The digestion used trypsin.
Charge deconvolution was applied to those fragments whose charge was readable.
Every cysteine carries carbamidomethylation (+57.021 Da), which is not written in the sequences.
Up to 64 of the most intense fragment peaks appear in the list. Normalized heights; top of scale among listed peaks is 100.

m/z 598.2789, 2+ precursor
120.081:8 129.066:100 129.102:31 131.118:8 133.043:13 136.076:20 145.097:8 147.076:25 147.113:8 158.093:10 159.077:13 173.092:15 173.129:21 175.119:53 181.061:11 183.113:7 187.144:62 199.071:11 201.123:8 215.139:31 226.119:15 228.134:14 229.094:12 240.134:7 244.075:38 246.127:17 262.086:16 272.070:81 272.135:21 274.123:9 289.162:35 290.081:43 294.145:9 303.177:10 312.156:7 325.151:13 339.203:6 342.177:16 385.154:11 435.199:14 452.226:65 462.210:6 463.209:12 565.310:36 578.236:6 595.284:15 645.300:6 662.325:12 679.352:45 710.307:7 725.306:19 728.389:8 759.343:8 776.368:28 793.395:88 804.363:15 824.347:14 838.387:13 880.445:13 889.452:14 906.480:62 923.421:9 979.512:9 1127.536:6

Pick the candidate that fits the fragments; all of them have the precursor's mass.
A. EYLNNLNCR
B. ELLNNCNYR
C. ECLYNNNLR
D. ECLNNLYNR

Answer D: ECLNNLYNR. Count the b and y ions that match: 2 for A, 2 for B, 4 for C and 8 for D.

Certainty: confident, 99%
Peak labels:
C(cam) immonium	133.043
Y immonium	136.076
y1-NH3	158.093
y1	175.119
internal-LN	228.134
internal-NN	229.094
internal-CL-CO	246.127
a2	262.086
b2-H2O	272.070
y2-NH3	272.135
internal-CL	274.123
y2	289.162
b2	290.081
internal-LNN	342.177
b3-H2O	385.154
y3-NH3	435.199
y3	452.226
y4	565.310
y5-NH3	662.325
y5	679.352
y6-NH3	776.368
y6	793.395
y7-NH3	889.452
y7	906.480